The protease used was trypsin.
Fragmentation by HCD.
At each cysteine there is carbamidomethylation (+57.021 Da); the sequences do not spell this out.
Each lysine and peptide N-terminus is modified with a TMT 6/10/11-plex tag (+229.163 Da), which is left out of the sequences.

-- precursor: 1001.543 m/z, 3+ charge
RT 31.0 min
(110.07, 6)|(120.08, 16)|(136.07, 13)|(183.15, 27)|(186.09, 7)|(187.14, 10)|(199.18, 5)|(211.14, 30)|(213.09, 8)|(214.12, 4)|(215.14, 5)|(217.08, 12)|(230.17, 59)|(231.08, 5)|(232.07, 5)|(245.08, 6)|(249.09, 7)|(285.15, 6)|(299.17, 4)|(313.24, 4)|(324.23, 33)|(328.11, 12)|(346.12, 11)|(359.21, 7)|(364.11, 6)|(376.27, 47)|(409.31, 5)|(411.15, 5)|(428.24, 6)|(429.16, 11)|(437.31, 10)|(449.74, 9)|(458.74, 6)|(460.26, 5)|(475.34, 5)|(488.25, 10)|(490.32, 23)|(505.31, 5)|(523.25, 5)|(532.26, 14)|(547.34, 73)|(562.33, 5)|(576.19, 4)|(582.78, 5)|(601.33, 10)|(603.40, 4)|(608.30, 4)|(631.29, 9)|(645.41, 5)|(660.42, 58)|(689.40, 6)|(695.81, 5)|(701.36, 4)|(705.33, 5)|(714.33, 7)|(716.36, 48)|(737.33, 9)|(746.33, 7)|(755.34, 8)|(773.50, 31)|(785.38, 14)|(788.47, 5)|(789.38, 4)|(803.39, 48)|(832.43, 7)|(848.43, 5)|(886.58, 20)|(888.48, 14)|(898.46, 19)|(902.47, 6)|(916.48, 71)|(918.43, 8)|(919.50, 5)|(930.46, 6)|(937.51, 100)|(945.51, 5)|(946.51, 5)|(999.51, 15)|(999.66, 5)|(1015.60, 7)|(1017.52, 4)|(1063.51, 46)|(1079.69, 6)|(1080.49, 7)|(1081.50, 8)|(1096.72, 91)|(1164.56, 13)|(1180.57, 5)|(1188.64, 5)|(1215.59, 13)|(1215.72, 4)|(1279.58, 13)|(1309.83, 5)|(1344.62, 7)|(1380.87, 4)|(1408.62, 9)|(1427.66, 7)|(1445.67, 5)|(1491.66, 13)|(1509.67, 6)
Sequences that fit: {"EELDSLM(+15.99)TDETIANVPILILGNK": "99%"}
Elemental formula: C126[13C]8H226N28[15N]2O44S
Bonds covered: 21 of 22
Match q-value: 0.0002
Measured neutral mass: 3001.607 Da
Residues whose order the peaks leave open: N14-V15
Marked peaks: 183.15 is PI-CO internal, 186.09 is AN internal, 187.14 is TI-CO internal, 211.14 is PI internal, 214.12 is NV internal, 215.14 is TI internal, 217.08 is TD internal, 230.17 is tag ion, 231.08 is M(+15.99)T-H2O internal, 245.08 is DE internal, 249.09 is M(+15.99)T internal, 285.15 is ANV internal, 299.17 is IAN internal, 324.23 is PIL internal, 328.11 is TDE-H2O internal, 346.12 is TDE internal, 359.21 is b1, 364.11 is M(+15.99)TD internal, 376.27 is y1, 437.31 is PILI internal, 460.26 is a2, 488.25 is b2, 490.32 is y2, 547.34 is y3, 601.33 is b3, 660.42 is y4, 716.36 is b4, 773.50 is y5, 785.38 is b5-H2O, 803.39 is b5, 886.58 is y6, 888.48 is a6, 898.46 is b6-H2O, 916.48 is b6, 999.51 is b7-CH4SO, 999.66 is y7, 1063.51 is b7, 1079.69 is y8-NH3, 1096.72 is y8, 1164.56 is b8, 1215.59 is b9-CH4SO, 1279.58 is b9, 1309.83 is y10, 1344.62 is b10-CH4SO, 1380.87 is y11, 1408.62 is b10, 1445.67 is b11-CH4SO, 1491.66 is b11-H2O, 1509.67 is b11